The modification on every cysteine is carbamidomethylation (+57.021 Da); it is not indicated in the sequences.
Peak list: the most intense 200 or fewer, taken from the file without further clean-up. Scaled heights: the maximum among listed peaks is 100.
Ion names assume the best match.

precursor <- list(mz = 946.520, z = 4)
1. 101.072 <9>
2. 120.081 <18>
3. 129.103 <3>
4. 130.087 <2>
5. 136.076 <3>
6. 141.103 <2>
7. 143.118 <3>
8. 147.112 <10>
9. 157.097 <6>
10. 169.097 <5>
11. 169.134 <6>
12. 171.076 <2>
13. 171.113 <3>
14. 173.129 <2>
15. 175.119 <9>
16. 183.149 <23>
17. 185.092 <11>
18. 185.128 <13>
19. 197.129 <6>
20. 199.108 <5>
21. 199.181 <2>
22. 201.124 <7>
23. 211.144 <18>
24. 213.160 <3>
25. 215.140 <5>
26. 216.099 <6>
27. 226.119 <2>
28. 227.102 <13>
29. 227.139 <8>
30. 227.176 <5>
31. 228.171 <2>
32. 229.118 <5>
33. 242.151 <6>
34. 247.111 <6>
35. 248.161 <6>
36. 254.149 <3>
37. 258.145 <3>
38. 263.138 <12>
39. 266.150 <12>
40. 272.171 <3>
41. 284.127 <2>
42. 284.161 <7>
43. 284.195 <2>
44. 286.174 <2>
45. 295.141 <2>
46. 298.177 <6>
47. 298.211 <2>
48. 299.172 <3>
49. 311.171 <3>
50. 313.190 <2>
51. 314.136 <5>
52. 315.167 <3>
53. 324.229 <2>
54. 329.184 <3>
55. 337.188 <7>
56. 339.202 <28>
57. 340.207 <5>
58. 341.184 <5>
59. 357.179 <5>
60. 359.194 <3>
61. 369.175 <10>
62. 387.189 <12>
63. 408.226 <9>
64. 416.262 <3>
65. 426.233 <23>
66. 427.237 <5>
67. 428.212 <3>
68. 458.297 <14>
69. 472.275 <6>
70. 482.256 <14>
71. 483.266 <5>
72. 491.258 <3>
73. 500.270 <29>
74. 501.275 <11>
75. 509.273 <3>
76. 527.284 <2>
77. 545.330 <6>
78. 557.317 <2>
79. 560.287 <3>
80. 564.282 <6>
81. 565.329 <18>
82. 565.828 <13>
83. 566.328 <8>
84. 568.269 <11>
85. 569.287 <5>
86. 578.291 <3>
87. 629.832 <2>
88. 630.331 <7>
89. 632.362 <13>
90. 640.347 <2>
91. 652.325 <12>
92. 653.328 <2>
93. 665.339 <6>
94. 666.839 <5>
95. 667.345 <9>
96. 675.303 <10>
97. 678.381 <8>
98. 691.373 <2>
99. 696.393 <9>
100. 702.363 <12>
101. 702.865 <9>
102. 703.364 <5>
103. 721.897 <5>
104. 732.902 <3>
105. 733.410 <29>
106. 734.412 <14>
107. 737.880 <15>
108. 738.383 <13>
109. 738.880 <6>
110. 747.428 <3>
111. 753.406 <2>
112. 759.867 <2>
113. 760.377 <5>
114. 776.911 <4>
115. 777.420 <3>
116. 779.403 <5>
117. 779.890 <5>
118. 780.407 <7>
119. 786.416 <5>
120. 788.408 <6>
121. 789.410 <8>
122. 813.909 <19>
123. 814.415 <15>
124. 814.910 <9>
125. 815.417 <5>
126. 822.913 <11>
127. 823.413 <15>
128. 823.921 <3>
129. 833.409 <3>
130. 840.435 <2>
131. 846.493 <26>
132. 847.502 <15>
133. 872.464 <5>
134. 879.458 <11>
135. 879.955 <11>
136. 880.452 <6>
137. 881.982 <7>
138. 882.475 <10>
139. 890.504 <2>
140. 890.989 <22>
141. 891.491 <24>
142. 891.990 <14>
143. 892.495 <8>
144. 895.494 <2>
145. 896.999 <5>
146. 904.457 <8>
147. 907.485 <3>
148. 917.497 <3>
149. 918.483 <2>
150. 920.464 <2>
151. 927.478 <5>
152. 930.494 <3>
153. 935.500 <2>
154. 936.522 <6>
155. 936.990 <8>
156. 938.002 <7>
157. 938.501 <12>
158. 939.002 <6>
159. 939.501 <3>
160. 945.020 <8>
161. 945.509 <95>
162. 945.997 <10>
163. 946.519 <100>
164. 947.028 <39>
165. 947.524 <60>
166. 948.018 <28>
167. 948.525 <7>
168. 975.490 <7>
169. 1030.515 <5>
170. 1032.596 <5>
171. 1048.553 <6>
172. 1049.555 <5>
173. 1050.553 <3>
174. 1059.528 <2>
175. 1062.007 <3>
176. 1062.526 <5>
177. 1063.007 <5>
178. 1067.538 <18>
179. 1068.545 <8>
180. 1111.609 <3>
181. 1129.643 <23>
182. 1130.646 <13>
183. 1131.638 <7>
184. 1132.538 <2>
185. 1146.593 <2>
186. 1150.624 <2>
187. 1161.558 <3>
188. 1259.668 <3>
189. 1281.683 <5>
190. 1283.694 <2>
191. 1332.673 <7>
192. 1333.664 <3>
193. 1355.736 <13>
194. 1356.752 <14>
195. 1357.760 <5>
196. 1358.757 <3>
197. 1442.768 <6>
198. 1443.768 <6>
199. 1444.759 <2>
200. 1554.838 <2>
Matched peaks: 101.07 is immonium Q; 129.10 is y1-H2O; 130.09 is y1-NH3; 147.11 is y1; 248.16 is y2; 254.15 is int(PVG); 258.15 is int(SGL); 266.15 is int(PPA); 284.16 is int(PSV); 284.20 is int(GLL); 298.18 is int(SPL); 311.17 is int(PVGG); 314.14 is int(SPE); 315.17 is int(AAAT); 324.23 is int(LLP); 329.18 is int(IQS); 337.19 is int(PPAA); 339.20 is int(PIQ); 340.21 is int(PIQ) 13C; 359.19 is a4; 369.18 is b4-H2O; 387.19 is b4; 408.23 is int(PPAAA); 426.23 is int(PIQS); 427.24 is int(PIQS) 13C; 458.30 is y4; 472.28 is a5; 482.26 is b5-H2O; 500.27 is b5; 501.28 is b5 13C; 509.27 is int(PPAAAT); 545.33 is y5; 565.33 is y11^2+; 565.83 is y11^2+ 13C; 566.33 is y11^2+ 13C2; 568.27 is int(PVGGQE); 632.36 is y6; 678.38 is y13^2+; 696.39 is b7; 721.90 is y14^2+; 733.41 is y7; 734.41 is y7 13C; 753.41 is b8; 776.91 is y15-H2O^2+; 777.42 is y15-H2O^2+ 13C; 846.49 is y8; 847.50 is y8 13C; 881.98 is y17-H2O^2+; 882.48 is y17-NH3^2+; 890.99 is y17^2+; 891.49 is y17^2+ 13C; 891.99 is y17^2+ 13C2; 892.50 is y17^2+ 13C3; 938.50 is b10; 939.50 is b10 13C; 1032.60 is y10; 1067.54 is b11; 1068.55 is b11 13C; 1129.64 is y11; 1130.65 is y11 13C; 1146.59 is b12-H2O; 1332.67 is b14; 1355.74 is y13; 1442.77 is y14; 1443.77 is y14 13C
Plausible peptides:
* ESGLLPVGGQEPPAAATSLLLPIQSPEPSVITSSPLTK selected as M+1 [0.90]
Molecular formula: C169H281N41O56; Calculated monoisotopic mass: 3781.0401 Da; Matched intensity: 38%; From protein: mRNA-decapping enzyme 1B (DCP1B, Q8IZD4); Residues: 542-579; Species: Homo sapiens; Neutral mass: 3782.051 Da (M+1 peak)

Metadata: The material is from Homo sapiens. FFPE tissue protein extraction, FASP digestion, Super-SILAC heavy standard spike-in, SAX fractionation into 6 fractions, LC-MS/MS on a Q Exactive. Experimental condition: material: prostate tissue, FFPE radical prostatectomy; method: Super-SILAC spike-in standard, Q Exactive; extract: whole cell protein extract, FASP digest, SAX fractionation. Digestion protease: trypsin. The fragments were produced by HCD.